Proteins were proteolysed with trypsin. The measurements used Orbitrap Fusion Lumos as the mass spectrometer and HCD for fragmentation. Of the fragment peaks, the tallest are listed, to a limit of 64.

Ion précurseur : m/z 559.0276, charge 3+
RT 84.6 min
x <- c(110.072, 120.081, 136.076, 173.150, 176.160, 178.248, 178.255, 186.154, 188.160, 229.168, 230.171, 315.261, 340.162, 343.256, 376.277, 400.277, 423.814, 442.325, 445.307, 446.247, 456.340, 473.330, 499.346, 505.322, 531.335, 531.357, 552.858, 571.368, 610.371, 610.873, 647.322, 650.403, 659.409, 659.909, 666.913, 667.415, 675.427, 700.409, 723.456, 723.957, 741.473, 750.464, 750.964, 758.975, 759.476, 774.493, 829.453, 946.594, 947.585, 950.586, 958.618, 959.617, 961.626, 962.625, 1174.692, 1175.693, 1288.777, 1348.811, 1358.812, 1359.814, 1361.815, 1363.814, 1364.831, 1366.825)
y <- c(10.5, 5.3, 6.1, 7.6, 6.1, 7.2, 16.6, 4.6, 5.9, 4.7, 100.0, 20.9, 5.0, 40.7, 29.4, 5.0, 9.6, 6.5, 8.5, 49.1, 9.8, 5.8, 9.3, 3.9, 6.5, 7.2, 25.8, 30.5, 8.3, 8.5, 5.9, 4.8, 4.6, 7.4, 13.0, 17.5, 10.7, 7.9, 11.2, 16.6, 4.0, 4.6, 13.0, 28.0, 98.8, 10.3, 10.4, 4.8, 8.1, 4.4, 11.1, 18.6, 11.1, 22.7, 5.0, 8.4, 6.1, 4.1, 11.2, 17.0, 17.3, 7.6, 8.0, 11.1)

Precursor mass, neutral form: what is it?
With 1.00728 as the proton mass, (m/z − 1.00728) × 3 = 1674.061 Da.

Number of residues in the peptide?
The peptide has 8 residues.

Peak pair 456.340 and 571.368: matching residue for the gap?
Observed difference: 115.028. Matching residue: asparagine (N) with deamidation. Residue mass: 115.027.

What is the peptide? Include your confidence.
#1 [TMT6plex]-LLN[Deamidated]EELK[TMT6plex]K[TMT6plex] - confident, 99%

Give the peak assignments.
230.171: cleaved tag
315.261: a1
343.256: b1
376.277: y1
423.814: y3^2
456.340: b2
552.858: y5^2
571.368: b3
610.371: y6^2
610.873: y6^2 M+1
650.403: b7^2
666.913: y7^2
667.415: y7^2 M+1
700.409: b4
829.453: b5

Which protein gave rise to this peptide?
Beta-lactamase domain protein (Dhaf_1187, B8G130), residues 353 to 360.

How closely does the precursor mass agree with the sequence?
The calculated m/z is 559.0251, so the error is +4.4 ppm.